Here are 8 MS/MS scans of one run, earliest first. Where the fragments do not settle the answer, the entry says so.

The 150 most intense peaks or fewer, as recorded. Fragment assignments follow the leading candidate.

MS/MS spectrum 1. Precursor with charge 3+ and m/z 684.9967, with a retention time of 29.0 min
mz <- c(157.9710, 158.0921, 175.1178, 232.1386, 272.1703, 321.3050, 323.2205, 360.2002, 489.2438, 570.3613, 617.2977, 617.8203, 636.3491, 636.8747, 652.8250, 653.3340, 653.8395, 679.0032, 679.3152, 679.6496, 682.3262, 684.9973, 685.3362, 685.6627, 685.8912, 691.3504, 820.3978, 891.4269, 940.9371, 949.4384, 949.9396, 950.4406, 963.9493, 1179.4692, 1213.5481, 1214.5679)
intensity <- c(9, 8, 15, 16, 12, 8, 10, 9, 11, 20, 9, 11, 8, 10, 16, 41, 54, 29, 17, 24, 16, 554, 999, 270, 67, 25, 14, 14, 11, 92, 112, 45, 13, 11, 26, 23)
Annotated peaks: y1-NH3 (158.09), y1 (175.12), y2 (272.17), b3++ (360.20), b5++ (489.24), b7++ (617.30), p-H2O+++ (679.00), p-NH3+++ (679.32), p-NH3+++ 13C (679.65), p+++ (685.00), p+++ 13C (685.34), y7 (691.35), y8 (820.40), b13++ (891.43)
Best hit: (+304.21)-REEEEQQEGGFASPR
Confidence: 0.90

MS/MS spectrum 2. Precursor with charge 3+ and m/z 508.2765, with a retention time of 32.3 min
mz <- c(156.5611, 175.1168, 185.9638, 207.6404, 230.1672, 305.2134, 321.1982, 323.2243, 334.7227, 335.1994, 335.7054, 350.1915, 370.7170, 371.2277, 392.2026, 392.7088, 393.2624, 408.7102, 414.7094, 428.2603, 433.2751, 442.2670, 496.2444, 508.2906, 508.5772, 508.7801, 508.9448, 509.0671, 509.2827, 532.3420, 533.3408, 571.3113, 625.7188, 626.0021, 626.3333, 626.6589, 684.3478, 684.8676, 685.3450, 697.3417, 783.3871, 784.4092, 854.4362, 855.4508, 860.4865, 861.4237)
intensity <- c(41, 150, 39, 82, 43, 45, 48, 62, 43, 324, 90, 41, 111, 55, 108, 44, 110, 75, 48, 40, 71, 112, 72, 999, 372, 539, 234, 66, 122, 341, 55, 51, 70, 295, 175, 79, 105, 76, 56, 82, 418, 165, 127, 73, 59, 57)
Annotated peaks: y1 (175.12), whole tag (305.21), b4++ (335.20), b5++ (370.72), y7++ (392.20), y4 (428.26), b2 (433.28), y9++ (496.24), b3 (532.34), b3 13C (533.34), y7 (783.39), y8 (854.44)
Best hit: (+304.21)-AGVHAPEEVGPR
Confidence: 0.99

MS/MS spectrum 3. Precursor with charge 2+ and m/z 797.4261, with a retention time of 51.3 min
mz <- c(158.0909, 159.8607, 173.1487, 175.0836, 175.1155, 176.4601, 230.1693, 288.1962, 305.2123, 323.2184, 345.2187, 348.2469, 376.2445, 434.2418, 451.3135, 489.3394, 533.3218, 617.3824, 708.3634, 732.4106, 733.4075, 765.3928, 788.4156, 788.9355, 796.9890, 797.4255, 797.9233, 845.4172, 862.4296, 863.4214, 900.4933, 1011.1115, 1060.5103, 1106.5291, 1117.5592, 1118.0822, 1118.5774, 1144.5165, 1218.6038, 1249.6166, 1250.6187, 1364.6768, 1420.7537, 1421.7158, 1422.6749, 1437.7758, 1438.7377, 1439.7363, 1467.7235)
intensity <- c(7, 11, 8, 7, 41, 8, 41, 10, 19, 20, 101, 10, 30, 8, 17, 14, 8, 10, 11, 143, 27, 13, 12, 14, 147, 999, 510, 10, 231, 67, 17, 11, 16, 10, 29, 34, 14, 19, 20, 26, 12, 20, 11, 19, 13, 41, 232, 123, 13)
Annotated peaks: y1-NH3 (158.09), y1 (175.12), y2 (288.20), y3 (345.22), a1 (348.25), b1 (376.24), b3 (617.38), b4 (732.41), b4 13C (733.41), p-H2O++ (788.42), y8 (862.43), b6 (900.49), b8-NH3 (1117.56), y11 (1218.60), b9 (1249.62), b9 13C (1250.62)
Best hit: (+304.21)-AIQDPAFSDGIR
Confidence: 0.99

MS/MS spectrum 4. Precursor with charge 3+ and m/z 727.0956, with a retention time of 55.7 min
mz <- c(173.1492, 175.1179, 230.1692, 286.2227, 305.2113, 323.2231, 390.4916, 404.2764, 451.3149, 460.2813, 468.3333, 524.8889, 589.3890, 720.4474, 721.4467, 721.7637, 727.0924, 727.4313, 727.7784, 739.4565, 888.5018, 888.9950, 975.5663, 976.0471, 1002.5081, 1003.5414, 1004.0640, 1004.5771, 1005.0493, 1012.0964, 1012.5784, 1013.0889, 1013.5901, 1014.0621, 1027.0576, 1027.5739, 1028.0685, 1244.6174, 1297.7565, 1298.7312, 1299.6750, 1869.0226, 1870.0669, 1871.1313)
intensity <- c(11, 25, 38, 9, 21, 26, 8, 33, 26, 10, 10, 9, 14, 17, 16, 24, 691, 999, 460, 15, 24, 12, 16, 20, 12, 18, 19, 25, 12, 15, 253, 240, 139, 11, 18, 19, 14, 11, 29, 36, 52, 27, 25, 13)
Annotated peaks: y1 (175.12), whole tag (305.21), b1 (404.28), y4 (460.28), b3++ (468.33), b5++ (589.39), p+++ (727.09), p+++ 13C (727.43), b8++ (739.46), y13++ (888.50), y9 (1002.51), y11 (1244.62)
Best hit: (+304.21)-VVK(+304.21)LENGEIETIAR
Confidence: 0.90

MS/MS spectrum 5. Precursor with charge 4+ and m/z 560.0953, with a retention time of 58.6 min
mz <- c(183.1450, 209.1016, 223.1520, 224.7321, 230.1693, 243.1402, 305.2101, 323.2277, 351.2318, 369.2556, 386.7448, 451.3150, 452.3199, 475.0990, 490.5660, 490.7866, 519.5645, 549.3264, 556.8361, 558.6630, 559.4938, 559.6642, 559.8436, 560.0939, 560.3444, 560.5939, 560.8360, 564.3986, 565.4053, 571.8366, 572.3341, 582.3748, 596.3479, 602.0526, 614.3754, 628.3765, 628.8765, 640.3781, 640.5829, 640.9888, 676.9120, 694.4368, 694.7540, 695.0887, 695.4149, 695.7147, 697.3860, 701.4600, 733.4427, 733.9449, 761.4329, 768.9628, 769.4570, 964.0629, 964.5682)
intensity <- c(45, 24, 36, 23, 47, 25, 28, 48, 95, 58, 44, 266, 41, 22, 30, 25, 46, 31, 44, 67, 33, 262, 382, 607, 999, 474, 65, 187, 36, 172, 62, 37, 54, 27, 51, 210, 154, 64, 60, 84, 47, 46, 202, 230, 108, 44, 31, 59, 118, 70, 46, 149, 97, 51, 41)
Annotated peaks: internal AH (209.10), whole tag (305.21), y3++ (351.23), b1++ (369.26), y4++ (386.74), y1 (451.32), y1 13C (452.32), p++++ (560.09), p++++ 13C (560.34), p++++ 13C2 (560.59), y2 (564.40), y2 13C (565.41), b4++ (571.84), b4++ 13C (572.33), b10+++ (596.35), b5++ (628.38), b5++ 13C (628.88), b6++ (676.91), y3 (701.46), b7++ (733.44), b7++ 13C (733.94), b8++ (768.96)
Best hit: (+304.21)-K(+304.21)FEEIPIAHIK(+304.21)
Confidence: 0.99

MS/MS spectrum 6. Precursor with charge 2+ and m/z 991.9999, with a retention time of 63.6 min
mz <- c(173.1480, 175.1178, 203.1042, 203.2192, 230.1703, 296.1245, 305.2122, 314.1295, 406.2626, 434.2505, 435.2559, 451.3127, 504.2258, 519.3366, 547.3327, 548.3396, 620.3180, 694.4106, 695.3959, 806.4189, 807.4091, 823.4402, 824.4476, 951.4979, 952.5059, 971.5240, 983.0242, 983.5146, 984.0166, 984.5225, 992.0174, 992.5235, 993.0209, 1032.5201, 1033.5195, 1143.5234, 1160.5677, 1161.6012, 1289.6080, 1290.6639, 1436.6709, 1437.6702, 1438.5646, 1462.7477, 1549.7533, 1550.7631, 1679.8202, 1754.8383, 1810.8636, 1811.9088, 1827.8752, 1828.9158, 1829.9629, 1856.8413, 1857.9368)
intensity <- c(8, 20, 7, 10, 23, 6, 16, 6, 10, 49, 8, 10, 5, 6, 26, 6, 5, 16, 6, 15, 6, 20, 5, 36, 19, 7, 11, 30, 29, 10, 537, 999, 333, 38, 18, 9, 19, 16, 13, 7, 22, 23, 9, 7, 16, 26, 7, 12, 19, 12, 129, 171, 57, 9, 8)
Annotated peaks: y1 (175.12), internal PES-H2O (296.12), whole tag (305.21), internal PES (314.13), a1 (406.26), b1 (434.25), b1 13C (435.26), y4-NH3 (504.23), a2 (519.34), b2 (547.33), b2 13C (548.34), y5 (620.32), b3 (694.41), y7 (806.42), b4 (823.44), b4 13C (824.45), b5 (951.50), b5 13C (952.51), p-H2O++ (983.02), p-NH3++ (983.51), p-NH3++ 13C (984.02), p-NH3++ 13C2 (984.52), y9 (1032.52), y9 13C (1033.52), y10-NH3 (1143.52), y10 (1160.57), y11 (1289.61), y12 (1436.67), y12 13C (1437.67), b10 (1462.75), y13 (1549.75), y13 13C (1550.76)
Best hit: (+304.21)-EIFEQPESVVNTMR
Confidence: 0.99

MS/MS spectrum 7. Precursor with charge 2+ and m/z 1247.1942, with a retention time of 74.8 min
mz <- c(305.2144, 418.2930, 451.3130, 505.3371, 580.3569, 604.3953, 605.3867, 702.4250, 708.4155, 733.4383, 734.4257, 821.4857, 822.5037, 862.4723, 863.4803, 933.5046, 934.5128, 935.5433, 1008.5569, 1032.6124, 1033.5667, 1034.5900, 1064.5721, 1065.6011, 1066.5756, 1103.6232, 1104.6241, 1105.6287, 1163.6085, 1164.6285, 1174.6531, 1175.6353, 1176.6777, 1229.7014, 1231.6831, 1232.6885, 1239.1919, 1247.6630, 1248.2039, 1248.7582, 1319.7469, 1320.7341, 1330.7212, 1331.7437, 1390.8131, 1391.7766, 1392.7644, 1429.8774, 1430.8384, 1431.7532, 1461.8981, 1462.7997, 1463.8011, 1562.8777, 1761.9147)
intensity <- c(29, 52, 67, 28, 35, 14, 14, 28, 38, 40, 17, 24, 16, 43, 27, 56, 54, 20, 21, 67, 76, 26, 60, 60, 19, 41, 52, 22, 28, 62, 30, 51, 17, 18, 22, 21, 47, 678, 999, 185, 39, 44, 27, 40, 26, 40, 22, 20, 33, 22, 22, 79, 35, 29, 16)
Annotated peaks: whole tag (305.21), b1 (418.29), y1 (451.31), b2 (505.34), y2 (580.36), b3 (604.40), y3 (708.42), b4 (733.44), y4 (821.49), b5 (862.47), b5 13C (863.48), b6 (933.50), b6 13C (934.51), y7 (1064.57), b8 (1103.62), b8 13C (1104.62), b8 13C2 (1105.63), b9 (1174.65), b10 (1231.68), b10 13C (1232.69), y10 (1319.75), b11 (1330.72), y11 (1390.81)
Best hit: (+304.21)-LSVEEAVAAGVVGGEIQEK(+304.21)
Confidence: 0.50
Could also be: (+304.21)-LSVEEAVAAGVVGGELQEK(+304.21), probability 0.50
These differ only by I and L, which have the same mass.

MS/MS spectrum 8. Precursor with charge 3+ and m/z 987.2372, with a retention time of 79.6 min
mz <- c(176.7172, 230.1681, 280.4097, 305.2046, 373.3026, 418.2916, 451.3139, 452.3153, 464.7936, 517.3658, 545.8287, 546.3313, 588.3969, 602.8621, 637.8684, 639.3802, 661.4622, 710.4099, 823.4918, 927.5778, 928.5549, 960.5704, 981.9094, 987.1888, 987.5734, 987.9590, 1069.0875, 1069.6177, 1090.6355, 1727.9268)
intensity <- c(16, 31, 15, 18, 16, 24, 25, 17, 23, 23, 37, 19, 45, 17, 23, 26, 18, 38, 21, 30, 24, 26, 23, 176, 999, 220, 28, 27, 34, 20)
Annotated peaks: b1 (418.29), y1 (451.31), b2 (517.37), b3 (588.40), y3 (639.38), y4 (710.41), y5 (823.49), b6 (927.58), y6 (960.57), b18++ (1069.09), b7 (1090.64)
Best hit: (+304.21)-IVAPELYIAVGISGAIQHLAGMK(+304.21)
Confidence: 0.90

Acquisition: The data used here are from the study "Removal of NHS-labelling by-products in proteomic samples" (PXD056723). The study covers Homo sapiens and Bos taurus. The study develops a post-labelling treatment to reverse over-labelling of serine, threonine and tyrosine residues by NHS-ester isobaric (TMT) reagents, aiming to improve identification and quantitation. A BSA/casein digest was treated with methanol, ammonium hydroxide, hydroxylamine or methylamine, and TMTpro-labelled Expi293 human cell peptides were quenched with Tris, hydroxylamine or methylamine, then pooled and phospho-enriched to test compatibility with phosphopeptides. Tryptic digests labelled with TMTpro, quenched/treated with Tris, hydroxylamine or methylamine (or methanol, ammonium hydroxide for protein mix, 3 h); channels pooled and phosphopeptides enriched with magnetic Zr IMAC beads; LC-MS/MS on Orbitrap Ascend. The sample: strain: Expi293; material: cell line tryptic peptides; treatment: Tris quench. Cleavage enzyme: trypsin. Run on Orbitrap Ascend, fragmented with HCD.